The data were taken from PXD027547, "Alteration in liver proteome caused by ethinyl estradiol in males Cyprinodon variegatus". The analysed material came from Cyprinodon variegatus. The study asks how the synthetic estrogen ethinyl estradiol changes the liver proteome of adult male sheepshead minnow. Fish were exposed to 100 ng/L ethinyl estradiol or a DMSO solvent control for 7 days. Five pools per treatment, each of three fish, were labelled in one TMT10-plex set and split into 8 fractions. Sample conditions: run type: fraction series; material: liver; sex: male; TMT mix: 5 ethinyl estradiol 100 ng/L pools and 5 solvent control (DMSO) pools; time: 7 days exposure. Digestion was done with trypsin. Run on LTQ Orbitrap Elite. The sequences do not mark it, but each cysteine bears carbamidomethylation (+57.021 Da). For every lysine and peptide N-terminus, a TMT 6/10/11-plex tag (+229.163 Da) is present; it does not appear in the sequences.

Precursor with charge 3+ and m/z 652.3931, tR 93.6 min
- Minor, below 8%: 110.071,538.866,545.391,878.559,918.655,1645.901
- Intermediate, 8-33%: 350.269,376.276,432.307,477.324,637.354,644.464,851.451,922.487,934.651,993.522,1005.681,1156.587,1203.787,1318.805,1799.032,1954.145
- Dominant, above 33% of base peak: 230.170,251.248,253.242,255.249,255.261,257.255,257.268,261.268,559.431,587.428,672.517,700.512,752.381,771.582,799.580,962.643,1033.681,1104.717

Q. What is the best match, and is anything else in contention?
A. KIVYAAVDCTK
Chance of being right: 99%

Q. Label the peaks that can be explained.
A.
376.28 → y(1)
477.32 → y(2)
637.35 → y(3)
752.38 → y(4)
851.45 → y(5)
922.49 → y(6)
993.52 → y(7)
1156.59 → y(8)
587.43 → b(1)
700.51 → b(2)
799.58 → b(3)
962.64 → b(4)
1033.68 → b(5)
1104.72 → b(6)
1203.79 → b(7)
1318.81 → b(8)
559.43 → a(1)
672.52 → a(2)
771.58 → a(3)
934.65 → a(4)
1005.68 → a(5)
230.17 → whole tag

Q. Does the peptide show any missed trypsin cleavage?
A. Cleavage was missed after K1, for a total of 1.

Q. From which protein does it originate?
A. Protein disulfide isomerase family A, member 5 (A0A3Q2GQW5), residues 292 to 302; it is shared, with other genes numbering 1.

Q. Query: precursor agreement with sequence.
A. By calculation the m/z is 652.3916, which means an error of +2.3 ppm.